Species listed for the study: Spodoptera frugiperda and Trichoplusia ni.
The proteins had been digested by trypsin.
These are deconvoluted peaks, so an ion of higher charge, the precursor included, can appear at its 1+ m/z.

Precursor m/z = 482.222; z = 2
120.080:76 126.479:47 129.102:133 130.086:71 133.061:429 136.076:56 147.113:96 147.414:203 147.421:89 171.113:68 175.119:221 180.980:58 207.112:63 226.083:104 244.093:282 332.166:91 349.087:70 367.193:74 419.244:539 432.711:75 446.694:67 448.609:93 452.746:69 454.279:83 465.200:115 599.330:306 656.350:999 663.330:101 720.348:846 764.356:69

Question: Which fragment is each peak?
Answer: 120.080 is imm. F, 175.119 is y1, 226.083 is b2-H2O, 244.093 is b2, 332.166 is y5^2+, 419.244 is y3, 599.330 is y5-CH4SO, 656.350 is y6-CH4SO, 663.330 is y5, 720.348 is y6

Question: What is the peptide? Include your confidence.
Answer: DQGPM[Oxidation]PFR
ID confidence: high

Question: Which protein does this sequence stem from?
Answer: E3 ubiquitin-protein ligase RBBP6 isoform X1 (LOC113491973, A0A7E5V9P8, Trichoplusia ni), residues 930 to 937.

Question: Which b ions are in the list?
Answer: b2.

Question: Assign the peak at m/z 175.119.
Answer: Ion: y1. m/z: 175.119. Corresponds to the last residue (R), charge 1+.

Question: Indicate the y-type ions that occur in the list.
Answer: y1, y3, y5 and y6.